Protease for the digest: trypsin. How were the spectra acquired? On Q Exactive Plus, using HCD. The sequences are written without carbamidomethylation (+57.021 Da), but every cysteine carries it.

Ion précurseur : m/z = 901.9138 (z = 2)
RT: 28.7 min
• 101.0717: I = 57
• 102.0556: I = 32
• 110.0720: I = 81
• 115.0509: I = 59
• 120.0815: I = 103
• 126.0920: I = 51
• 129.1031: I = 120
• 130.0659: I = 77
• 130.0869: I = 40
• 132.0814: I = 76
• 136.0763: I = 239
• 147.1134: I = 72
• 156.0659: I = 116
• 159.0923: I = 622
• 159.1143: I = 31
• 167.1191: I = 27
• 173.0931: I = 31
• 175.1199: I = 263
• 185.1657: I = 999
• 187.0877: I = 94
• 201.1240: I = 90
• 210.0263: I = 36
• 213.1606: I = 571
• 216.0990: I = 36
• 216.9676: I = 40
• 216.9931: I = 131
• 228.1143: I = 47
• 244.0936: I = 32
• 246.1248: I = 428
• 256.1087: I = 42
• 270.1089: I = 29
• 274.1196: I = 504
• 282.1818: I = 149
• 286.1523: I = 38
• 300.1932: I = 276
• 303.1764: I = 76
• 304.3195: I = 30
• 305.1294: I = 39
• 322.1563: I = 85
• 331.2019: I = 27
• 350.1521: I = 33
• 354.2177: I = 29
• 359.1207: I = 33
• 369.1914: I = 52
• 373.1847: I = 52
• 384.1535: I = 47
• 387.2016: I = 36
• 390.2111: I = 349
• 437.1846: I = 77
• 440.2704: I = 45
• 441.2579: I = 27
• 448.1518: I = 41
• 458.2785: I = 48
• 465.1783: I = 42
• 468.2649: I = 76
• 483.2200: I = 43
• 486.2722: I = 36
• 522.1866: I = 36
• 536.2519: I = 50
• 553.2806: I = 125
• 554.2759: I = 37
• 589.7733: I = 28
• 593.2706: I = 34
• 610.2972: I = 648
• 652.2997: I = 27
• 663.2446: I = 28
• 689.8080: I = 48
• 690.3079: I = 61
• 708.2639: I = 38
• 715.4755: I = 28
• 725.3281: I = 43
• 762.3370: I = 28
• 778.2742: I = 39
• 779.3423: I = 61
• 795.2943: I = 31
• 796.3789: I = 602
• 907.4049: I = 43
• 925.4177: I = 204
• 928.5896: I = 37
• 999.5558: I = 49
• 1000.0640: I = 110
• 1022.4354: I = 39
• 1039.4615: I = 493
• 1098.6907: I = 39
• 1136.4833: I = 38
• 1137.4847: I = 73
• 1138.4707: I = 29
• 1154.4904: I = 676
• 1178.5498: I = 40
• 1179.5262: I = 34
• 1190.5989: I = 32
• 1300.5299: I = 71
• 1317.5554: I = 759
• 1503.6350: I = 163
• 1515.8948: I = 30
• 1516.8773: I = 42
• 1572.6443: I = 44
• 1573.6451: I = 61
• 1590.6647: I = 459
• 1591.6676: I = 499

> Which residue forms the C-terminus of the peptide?
Residue: arginine (R).

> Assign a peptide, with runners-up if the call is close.
VISWYDNEWGYSQR (prob. 99%)

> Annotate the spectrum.
immonium Q 101.0717, immonium E 102.0556, immonium Y 136.0763, immonium W 159.0923, y1 175.1199, a2 185.1657, int. IS 201.1240, b2 213.1606, int. SQ 216.0990, int. NE 244.0936, int. SW-28 246.1248, int. SW-18 256.1087, int. SW 274.1196, b3-18 282.1818, y2-17 286.1523, b3 300.1932, y2 303.1764, int. WY-28 322.1563, int. WY 350.1521, int. DNE 359.1207, int. ISW-18 369.1914, y3-17 373.1847, int. ISW 387.2016, y3 390.2111, int. SWY 437.1846, a4 458.2785, int. WYD 465.1783, b4-18 468.2649, b4 486.2722, int. YDNE 522.1866, y4-17 536.2519, y4 553.2806, y4 13C 554.2759, y5-17 593.2706, y5 610.2972, y6-17 779.3423, y6 796.3789, y7-18 907.4049, y7 925.4177, y8-17 1022.4354, y8 1039.4615, y9-18 1136.4833, y9 1154.4904, y10-17 1300.5299, y10 1317.5554, y11 1503.6350, y12-18 1572.6443, y12-17 1573.6451, y12 1590.6647, y12 13C 1591.6676

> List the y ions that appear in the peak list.
y1, y2, y3, y4, y5, y6, y7, y8, y9, y10, y11 and y12.

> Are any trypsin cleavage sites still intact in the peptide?
No, none.

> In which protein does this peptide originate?
Glyceraldehyde-3-phosphate dehydrogenase A, chloroplastic (GAPA, P09315), residues 377 to 390; it is shared, with other genes numbering 4.

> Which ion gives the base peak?
m/z 185.1657 = a2; the first 2 residues (VI), charge 1+, minus CO.